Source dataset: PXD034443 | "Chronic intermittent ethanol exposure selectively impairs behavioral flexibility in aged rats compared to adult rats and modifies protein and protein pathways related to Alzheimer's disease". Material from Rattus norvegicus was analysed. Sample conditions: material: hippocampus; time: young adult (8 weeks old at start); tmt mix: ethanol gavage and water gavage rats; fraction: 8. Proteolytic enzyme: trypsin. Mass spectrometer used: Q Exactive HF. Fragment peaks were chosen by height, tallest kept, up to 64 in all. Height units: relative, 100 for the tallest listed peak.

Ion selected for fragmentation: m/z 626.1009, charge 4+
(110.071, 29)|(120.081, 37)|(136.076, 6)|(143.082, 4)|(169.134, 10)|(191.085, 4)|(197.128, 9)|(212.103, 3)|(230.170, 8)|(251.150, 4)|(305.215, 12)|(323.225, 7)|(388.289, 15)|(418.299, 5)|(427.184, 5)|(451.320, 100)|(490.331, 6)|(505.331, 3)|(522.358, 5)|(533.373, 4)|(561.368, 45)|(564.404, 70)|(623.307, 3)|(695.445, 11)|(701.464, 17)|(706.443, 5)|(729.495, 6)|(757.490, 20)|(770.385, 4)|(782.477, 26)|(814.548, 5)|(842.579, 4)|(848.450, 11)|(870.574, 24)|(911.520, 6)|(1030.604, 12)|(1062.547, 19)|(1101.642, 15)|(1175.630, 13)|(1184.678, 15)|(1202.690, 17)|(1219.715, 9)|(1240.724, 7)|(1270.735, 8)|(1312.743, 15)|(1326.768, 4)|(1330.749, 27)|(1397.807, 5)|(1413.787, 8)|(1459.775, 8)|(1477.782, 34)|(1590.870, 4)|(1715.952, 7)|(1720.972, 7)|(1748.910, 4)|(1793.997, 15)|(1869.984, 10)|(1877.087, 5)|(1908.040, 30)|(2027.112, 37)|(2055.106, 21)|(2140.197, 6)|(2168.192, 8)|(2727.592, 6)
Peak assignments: y1 +K(+304.21) 451.32 | y2 +I 564.40 | y3 +M 695.45 | y4 +S 782.48 | y5 +E 911.52 | b3 +AGK(+304.21) 561.37 | b5 +PV 757.49 | b6 +I 870.57 | b7 +C(+57.02) 1030.60 | b8 +A 1101.64 | b9 +T 1202.69 | b10 +Q 1330.75 | b11 +M(+15.99) 1477.78 | b12 +L 1590.87 | b9-H2O 1184.68 | b10-H2O 1312.74 | b11-CH4SO 1413.79 | b11-H2O 1459.78 | a3 533.37 | a5 729.50 | a6 842.58 | internal PV-CO 169.13 | internal PV 197.13 | internal GK(+304.21) 490.33 | whole tag 305.22
Best candidate: AGK(+304.21)PVIC(+57.02)ATQM(+15.99)LESMIK(+304.21)
How sure: confident
Modified residues: a TMTpro tag on K3, carbamidomethylation on C7, oxidation on M11 and a TMTpro tag on K17
Theoretical neutral mass: 2500.3713 Da
Precursor mass error: +1.3 ppm
Explained intensity: 56%
Cleavages seen: 13 of 16
Residues whose order the peaks leave open: A1-K3, P4-V5